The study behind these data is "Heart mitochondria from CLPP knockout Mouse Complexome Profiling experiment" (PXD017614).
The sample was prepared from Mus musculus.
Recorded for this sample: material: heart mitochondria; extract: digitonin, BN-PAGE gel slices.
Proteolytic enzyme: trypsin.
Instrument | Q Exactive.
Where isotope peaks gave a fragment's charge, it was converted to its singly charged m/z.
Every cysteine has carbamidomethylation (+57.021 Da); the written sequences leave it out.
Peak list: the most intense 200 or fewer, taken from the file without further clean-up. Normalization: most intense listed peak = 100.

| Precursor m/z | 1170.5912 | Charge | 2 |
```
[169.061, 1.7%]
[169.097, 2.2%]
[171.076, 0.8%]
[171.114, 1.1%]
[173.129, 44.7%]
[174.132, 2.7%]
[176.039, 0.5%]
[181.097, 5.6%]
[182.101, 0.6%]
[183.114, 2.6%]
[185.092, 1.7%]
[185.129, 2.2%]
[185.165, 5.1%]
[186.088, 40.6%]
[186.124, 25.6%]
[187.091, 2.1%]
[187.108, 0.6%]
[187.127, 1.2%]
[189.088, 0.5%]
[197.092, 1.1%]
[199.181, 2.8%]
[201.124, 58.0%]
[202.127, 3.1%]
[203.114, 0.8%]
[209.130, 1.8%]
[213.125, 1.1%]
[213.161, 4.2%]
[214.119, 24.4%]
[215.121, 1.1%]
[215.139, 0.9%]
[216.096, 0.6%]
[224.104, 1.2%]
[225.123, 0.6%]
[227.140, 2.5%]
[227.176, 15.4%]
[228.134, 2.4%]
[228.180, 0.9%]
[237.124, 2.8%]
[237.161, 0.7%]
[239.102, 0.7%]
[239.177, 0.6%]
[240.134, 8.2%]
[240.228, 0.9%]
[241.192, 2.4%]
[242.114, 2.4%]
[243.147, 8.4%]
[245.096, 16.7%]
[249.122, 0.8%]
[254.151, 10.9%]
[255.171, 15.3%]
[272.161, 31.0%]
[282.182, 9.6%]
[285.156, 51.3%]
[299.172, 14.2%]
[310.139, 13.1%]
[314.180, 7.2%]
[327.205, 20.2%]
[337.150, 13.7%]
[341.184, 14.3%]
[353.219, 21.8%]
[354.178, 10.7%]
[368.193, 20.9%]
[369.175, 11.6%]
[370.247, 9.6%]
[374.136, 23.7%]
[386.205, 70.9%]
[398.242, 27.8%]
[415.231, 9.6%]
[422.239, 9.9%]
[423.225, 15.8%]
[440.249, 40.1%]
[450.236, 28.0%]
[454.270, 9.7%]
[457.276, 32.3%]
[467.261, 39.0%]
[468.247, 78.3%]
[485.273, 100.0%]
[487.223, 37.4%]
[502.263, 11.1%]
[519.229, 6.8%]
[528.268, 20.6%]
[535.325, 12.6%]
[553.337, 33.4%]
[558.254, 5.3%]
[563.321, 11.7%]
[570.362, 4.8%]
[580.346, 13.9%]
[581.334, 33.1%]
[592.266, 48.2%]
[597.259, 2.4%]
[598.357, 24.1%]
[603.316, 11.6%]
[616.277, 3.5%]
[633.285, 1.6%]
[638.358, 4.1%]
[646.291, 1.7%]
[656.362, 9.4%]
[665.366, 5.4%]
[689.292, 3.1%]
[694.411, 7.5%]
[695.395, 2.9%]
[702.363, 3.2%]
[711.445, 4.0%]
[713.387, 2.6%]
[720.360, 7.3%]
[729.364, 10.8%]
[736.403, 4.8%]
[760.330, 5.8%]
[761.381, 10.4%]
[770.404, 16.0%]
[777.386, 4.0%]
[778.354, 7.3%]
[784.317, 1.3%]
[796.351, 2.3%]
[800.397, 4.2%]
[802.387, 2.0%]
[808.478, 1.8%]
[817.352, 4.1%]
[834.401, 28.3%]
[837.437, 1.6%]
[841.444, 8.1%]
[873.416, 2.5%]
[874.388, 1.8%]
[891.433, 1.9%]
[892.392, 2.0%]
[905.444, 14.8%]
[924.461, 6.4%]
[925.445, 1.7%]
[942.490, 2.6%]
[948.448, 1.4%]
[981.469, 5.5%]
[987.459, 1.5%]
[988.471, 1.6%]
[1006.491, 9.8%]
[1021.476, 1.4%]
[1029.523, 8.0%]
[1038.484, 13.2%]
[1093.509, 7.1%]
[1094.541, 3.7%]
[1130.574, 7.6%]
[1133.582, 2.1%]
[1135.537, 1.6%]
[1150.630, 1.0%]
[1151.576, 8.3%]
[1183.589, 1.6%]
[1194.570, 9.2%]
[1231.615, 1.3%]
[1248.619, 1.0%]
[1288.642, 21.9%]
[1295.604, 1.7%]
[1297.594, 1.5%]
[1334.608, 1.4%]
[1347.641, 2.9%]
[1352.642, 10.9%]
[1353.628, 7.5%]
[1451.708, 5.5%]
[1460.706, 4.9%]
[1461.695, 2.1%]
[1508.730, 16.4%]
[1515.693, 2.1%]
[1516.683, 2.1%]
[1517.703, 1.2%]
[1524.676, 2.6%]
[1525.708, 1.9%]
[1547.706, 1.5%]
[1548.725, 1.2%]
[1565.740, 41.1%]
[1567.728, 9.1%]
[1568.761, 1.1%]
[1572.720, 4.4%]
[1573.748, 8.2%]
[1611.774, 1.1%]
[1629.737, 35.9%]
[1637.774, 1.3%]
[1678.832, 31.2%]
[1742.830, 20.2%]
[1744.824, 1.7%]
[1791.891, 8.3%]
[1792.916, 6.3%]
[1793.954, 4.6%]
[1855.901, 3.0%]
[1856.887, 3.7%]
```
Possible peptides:
  SLANVILGGYGTTSTAGGKPM[Oxidation]EIS, 99%
Mods: oxidation on M21
Molecular formula: C100H166N26O36S
Calculated mass: 2339.1679 Da
Bonds covered: 16 of 23
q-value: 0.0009
Neutral mass: 2339.168 Da
Termini: one end was not made by the enzyme
Order not fixed by the main ion series: S1-L2, G11-T12, T13-S14, P20-S24
Fragment matches: 171.076 int(TS-H2O), 171.114 int(LG), 173.129 a2, 174.132 a2 13C, 183.114 b2-H2O, 185.129 int(LA), 185.165 int(VI-CO), 186.088 int(AN), 186.124 int(GK), 187.091 int(AN) 13C, 187.127 int(GK) 13C, 189.088 int(TS), 199.181 int(IL-CO), 201.124 b2, 202.127 b2 13C, 213.161 int(VI), 214.119 int(NV), 215.121 int(NV) 13C, 227.176 int(IL), 228.134 int(LGG), 228.180 int(IL) 13C, 243.147 int(GGK), 245.096 int(PM[Oxidation]), 254.151 b3-H2O, 272.161 b3, 285.156 int(ANV), 299.172 int(LAN), 314.180 int(AGGK), 327.205 int(NVI), 368.193 b4-H2O, 369.175 b4-NH3, 374.136 int(PM[Oxidation]E), 386.205 b4, 398.242 int(LANV), 457.276 a5, 467.261 b5-H2O, 468.247 b5-NH3, 485.273 b5, 487.223 int(PM[Oxidation]EI), 528.268 y5-CH4SO, 570.362 a6, 580.346 b6-H2O, 581.334 b6-NH3, 592.266 y5, 598.357 b6, 656.362 y6-CH4SO, 694.411 b7-NH3, 711.445 b7, 713.387 y7-CH4SO, 720.360 y6, 770.404 y8-CH4SO, 777.386 y7, 778.354 y16-NH3^2, 834.401 y8, 841.444 y9-CH4SO, 905.444 y9, 942.490 y10-CH4SO, 988.471 y10-H2O, 1006.491 y10, 1029.523 y11-CH4SO, 1130.574 y12-CH4SO, 1194.570 y12, 1231.615 y13-CH4SO, 1288.642 y14-CH4SO, 1352.642 y14, 1451.708 y15-CH4SO, 1508.730 y16-CH4SO, 1515.693 y15, 1565.740 y17-CH4SO, 1572.720 y16, 1629.737 y17, 1678.832 y18-CH4SO, 1742.830 y18, 1855.901 y19